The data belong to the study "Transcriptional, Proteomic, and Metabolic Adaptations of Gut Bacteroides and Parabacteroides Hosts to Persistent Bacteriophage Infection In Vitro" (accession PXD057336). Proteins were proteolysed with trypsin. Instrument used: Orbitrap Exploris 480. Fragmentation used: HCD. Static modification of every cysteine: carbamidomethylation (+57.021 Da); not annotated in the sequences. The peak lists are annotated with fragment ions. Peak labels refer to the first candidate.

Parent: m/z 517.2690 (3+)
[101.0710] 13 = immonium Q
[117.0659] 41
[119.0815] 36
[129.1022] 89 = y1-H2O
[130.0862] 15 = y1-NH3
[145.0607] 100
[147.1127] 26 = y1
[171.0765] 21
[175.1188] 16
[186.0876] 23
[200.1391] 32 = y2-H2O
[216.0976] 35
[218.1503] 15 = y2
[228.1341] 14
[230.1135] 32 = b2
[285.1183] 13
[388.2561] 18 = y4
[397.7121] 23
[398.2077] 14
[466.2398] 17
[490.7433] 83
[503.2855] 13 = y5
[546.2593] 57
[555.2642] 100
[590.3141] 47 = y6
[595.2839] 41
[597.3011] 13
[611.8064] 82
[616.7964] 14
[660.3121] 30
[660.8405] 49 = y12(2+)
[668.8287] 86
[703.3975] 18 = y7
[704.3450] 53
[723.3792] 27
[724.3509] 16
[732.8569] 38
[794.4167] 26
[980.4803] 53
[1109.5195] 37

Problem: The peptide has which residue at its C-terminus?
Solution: Lysine, i.e. K.

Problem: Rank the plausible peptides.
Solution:
1) TQKDMDKLSN[+0.9840]GLAK - 99%

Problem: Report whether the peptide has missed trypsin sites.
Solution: Missed sites: 2, after K3 and K7.

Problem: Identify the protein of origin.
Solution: Elongation factor G (fusA, Q8A474, Bacteroides thetaiotaomicron), residues 420 to 433; the same sequence is also encoded elsewhere (other genes: 3).

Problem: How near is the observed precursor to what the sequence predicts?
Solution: Compared with the calculated m/z (517.2679), the error amounts to +2.2 ppm.